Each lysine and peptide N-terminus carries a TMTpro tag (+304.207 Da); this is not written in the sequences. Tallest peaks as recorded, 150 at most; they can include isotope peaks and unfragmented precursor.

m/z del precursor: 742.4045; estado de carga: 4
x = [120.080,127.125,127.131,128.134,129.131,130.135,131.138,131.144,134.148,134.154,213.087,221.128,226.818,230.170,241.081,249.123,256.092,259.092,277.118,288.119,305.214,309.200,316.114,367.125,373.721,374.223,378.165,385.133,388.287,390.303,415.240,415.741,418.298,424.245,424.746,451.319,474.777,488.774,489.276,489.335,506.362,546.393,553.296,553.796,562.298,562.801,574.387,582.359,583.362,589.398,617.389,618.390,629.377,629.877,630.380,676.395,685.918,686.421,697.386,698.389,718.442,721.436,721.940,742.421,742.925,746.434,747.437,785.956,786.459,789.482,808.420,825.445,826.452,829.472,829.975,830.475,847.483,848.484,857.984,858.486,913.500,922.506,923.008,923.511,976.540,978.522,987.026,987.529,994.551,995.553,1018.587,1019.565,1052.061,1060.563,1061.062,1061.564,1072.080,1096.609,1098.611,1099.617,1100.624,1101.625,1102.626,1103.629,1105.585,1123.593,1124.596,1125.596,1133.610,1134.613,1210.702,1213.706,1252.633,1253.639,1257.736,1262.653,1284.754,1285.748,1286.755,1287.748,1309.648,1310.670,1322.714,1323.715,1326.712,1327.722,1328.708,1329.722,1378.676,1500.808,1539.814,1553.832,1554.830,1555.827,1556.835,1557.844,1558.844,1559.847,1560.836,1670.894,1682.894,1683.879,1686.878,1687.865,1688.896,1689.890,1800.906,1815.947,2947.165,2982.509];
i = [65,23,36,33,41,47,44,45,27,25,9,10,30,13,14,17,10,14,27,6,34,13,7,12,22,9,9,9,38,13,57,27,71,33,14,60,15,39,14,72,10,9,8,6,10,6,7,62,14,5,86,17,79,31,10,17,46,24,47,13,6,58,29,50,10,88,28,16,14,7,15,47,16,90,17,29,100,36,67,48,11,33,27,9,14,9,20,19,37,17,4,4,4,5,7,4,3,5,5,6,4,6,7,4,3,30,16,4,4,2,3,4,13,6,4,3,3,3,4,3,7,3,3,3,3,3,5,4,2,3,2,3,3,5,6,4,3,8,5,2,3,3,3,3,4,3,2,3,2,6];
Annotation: y1 +K at 451.319; y2 +M at 582.359; y3 +D at 697.386; y4 +Q at 825.445; y5 +K at 1257.736; y5++ at 629.377; y6++ +L at 685.918; y7++ +A at 721.436; y8++ +E at 785.956; y9++ +S at 829.472; y10++ +G at 857.984; y11++ +E at 922.506; y12++ +E at 987.026; y13++ +F at 1060.563; b1 +I at 418.298; b2 +A at 489.335; b3 +Q at 617.389; b4 +E at 746.434; b5 +T at 847.483; b6 +F at 994.551; b7 +E at 1123.593; b8 +E at 1252.633; b9 +G at 1309.648; y4-NH3 at 808.420; y11-H2O++ at 913.500; y12-NH3++ at 978.522; b6-H2O at 976.540; b7-H2O at 1105.585; b10-H2O at 1378.676; a1 at 390.303; a3 at 589.398; a4 at 718.442; internal TF-CO at 221.128; internal EE-H2O at 241.081; internal TF at 249.123; internal EE at 259.092; internal FE at 277.118; internal SEA at 288.119; internal EEG at 316.114; internal ETF at 378.165; internal LK at 546.393; internal KQD at 676.395; internal LKQD at 789.482; Imm-F at 120.080; whole tag at 305.214; tag reporter at 127.125; tag reporter at 127.131; tag reporter at 128.134; tag reporter at 129.131; tag reporter at 130.135; tag reporter at 131.138; tag reporter at 131.144; tag reporter at 134.148; tag reporter at 134.154; y2 13C at 583.362; b3 13C at 618.390; y5++ 13C at 629.877; y5++ 13C2 at 630.380; y6++ 13C at 686.421; y3 13C at 698.389; y7++ 13C at 721.940; b4 13C at 747.437; y8++ 13C at 786.459; y4 13C at 826.452; y9++ 13C at 829.975; y9++ 13C2 at 830.475; b5 13C at 848.484; y10++ 13C at 858.486; y11++ 13C at 923.008; y11++ 13C2 at 923.511; y12++ 13C at 987.529; b6 13C at 995.553; y13++ 13C at 1061.062; y13++ 13C2 at 1061.564; b7 13C at 1124.596; b7 13C2 at 1125.596; b8 13C at 1253.639
Likeliest peptide: IAQETFEEGSEALKQDMK
ID confidence: near certain
Mods: only the fixed ones | Formula: C111[13C]21H215N25[15N]6O42S | Calculated mass: 2965.5888 Da | Explained intensity: 77% | Bonds covered: 17 of 17 | Organism: Bdellovibrio bacteriovorus | Neutral mass: 2965.589 Da | Residues the ladder does not order: none

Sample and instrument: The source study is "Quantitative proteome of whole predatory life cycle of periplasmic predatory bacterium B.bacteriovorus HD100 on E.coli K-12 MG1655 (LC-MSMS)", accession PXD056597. Material from Bdellovibrio bacteriovorus HD100 was analysed. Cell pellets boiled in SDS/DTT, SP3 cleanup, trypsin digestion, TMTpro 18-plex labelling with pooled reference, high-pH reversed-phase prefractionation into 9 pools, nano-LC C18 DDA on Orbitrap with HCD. Experimental condition: strain: HD100 and K-12 MG1655; material: cell pellet; genotype: wild type; medium: Ca/HEPES buffer. Proteolytic enzyme: trypsin. Data acquired on Orbitrap Fusion Lumos.